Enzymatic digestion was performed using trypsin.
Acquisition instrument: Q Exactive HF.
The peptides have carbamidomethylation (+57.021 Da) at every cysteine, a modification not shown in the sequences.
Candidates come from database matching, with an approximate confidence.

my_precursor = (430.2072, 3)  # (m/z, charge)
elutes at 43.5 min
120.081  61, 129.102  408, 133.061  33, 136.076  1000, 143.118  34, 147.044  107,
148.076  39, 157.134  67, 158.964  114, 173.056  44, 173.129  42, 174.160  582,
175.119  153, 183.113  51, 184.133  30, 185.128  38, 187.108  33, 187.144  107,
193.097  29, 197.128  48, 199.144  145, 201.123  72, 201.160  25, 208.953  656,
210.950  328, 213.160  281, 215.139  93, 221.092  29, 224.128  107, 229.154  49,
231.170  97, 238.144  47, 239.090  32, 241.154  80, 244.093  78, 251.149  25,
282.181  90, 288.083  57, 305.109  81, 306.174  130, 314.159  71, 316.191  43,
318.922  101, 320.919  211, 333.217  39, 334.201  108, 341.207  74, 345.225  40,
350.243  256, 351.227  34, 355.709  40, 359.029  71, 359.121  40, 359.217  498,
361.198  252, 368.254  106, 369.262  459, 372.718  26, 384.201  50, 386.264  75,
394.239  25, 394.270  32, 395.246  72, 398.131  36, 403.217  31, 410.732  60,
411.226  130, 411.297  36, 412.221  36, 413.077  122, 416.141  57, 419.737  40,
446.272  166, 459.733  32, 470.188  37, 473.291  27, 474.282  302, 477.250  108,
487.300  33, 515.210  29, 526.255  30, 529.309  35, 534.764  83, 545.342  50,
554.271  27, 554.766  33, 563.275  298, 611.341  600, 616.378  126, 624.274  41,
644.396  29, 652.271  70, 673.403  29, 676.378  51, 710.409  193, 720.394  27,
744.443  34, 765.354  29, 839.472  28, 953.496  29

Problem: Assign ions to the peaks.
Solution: imm Y at 136.076 | y4 at 611.341 | y3 at 474.282 | y9(2+) at 563.275 | y2 at 361.198 | y5 at 710.409 | y1 at 175.119 | y4(2+) at 306.174 | y6-NH3(2+) at 411.226 | y7(2+) at 477.250 | y8(2+) at 534.764 | int GDDQ at 416.141 | int GDD at 288.083 | y5(2+) at 355.709 | int DDQ at 359.121 | y6(2+) at 419.737 | y9-NH3(2+) at 554.766 | y8-NH3(2+) at 526.255 | y7 at 953.496 | b2 at 221.092 | a2 at 193.097 | y9-H2O(2+) at 554.271

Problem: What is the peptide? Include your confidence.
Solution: YGDDQVHIWR (prob. 99%)

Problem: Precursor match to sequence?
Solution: The theoretical m/z is 430.2072, which gives an error of +0.1 ppm.

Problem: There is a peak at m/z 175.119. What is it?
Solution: The signal at m/z 175.119 corresponds to y1, namely the last residue (R), charge 1+.

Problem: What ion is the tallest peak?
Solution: m/z 136.076 = imm Y; the immonium ion of tyrosine.